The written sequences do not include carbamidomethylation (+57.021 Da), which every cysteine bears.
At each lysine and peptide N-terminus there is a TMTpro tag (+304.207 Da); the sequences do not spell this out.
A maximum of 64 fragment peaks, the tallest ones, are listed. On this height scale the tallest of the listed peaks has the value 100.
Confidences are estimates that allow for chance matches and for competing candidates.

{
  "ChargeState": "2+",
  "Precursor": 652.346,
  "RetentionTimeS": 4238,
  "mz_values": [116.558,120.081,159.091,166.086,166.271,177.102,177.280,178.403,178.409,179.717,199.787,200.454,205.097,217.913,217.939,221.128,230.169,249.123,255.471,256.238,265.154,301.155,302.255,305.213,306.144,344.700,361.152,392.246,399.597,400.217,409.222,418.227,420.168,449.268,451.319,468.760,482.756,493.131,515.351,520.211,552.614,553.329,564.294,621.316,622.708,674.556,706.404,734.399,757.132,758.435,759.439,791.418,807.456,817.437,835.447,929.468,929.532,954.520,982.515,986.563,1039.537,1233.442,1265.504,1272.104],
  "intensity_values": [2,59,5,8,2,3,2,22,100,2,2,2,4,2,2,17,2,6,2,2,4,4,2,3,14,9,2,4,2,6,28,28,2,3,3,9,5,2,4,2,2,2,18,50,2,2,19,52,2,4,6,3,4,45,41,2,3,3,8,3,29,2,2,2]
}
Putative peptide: SGDGITFGVF, probability 99%
Modifications: only the fixed ones | Calculated mass: 1302.6781 Da | Backbone bonds with an ion: 9 of 9 | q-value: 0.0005 | Organism: Homo sapiens | Measured neutral mass: 1302.677 Da | Peptide ends: one end was not made by the enzyme | Residues the ladder does not order: none
Explained peaks:
ion	m/z
imm. F	120.081
b5	734.399
b4	621.316
b6-H2O	817.437
b6	835.447
b8	1039.537
a5	706.404
b3	564.294
internal-TF-CO	221.128
internal-TFG	306.144
y1	166.086
b7	982.515
internal-TF	249.123
internal-FG	205.097
y2	265.154
a6	807.456
b1	392.246
a7	954.520
b2	449.268
cleaved tag	305.213
internal-FG-CO	177.102

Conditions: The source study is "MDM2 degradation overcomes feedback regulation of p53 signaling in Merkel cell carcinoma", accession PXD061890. Source organism: Homo sapiens. Protein digestion was performed with trypsin. The measurements used Orbitrap Fusion Lumos as the mass spectrometer and HCD for fragmentation.